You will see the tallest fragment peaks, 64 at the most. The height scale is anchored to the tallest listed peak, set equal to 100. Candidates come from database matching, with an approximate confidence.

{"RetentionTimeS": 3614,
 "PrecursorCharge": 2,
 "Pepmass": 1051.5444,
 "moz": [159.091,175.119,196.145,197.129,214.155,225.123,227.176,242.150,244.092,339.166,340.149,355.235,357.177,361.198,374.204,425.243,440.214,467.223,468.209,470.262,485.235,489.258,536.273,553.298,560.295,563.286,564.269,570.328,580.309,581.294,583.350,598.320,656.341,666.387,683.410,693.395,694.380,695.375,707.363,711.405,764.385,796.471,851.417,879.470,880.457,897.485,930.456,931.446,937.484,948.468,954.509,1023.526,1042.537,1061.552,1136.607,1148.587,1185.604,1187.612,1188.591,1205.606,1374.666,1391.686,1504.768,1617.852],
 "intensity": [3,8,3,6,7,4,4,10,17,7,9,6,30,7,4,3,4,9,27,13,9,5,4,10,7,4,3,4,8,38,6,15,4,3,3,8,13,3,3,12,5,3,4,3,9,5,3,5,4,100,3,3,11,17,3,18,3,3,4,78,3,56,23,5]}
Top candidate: QLDQLLWGSLPSGFAQWR
Assignment confidence: 0.99
Lower-ranked matches: none
Modifications: none
Bond coverage: 16 of 17
Source protein: Glycosylated lysosomal membrane protein (GLMP, Q8WWB7)
Residues: 266-283
Protein's organism: Homo sapiens
Measured neutral mass: 2101.074 Da
Residues the ladder does not order: Q1-L2
Explained peaks:
m/z 175.12: y1 +R
m/z 361.20: y2 +W
m/z 489.26: y3 +Q
m/z 560.30: y4 +A
m/z 707.36: y5 +F
m/z 764.39: y6 +G
m/z 851.42: y7 +S
m/z 948.47: y8 +P
m/z 1061.55: y9 +L
m/z 1148.59: y10 +S
m/z 1205.61: y11 +G
m/z 1391.69: y12 +W
m/z 1504.77: y13 +L
m/z 1617.85: y14 +L
m/z 242.15: b2 +QL
m/z 357.18: b3 +D
m/z 485.24: b4 +Q
m/z 598.32: b5 +L
m/z 711.41: b6 +L
m/z 897.49: b7 +W
m/z 954.51: b8 +G
m/z 930.46: y8-H2O
m/z 931.45: y8-NH3
m/z 1188.59: y11-NH3
m/z 1374.67: y12-NH3
m/z 225.12: b2-NH3
m/z 339.17: b3-H2O
m/z 340.15: b3-NH3
m/z 467.22: b4-H2O
m/z 468.21: b4-NH3
m/z 580.31: b5-H2O
m/z 581.29: b5-NH3
m/z 693.40: b6-H2O
m/z 694.38: b6-NH3
m/z 879.47: b7-H2O
m/z 880.46: b7-NH3
m/z 937.48: b8-NH3
m/z 1023.53: b9-H2O
m/z 1136.61: b10-H2O
m/z 214.16: a2
m/z 570.33: a5
m/z 683.41: a6
m/z 1042.54: prec-H2O^2
m/z 227.18: LL internal
m/z 244.09: DQ internal
m/z 355.24: QLL internal
m/z 470.26: LDQL internal
m/z 159.09: imm(W)

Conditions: organism=Homo sapiens. The data were collected using HCD fragmentation.